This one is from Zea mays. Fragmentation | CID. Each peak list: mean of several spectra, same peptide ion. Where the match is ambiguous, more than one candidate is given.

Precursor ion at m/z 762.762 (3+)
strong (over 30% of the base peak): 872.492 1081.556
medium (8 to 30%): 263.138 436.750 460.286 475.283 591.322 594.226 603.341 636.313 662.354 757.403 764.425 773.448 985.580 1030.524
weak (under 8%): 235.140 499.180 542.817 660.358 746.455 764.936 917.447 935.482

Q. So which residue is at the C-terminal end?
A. R = arginine.

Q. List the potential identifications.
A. YVIVQGLPLTGC[Carbamidomethyl]LPLAMTLAR
Probability: 99%
Alternatives: n/a

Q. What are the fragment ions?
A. y4 460.286, y5 +M 591.322, y6 +A 662.354, y8 +PL 872.492, y8++ 436.750, y9 +L 985.580, y14++ 757.403, b2 +YV 263.138, b4 +IV 475.283, b5 +Q 603.341, b6 +G 660.358, b7 +L 773.448, a2 235.140

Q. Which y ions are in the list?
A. y4, y5, y6, y8, y9 and y14.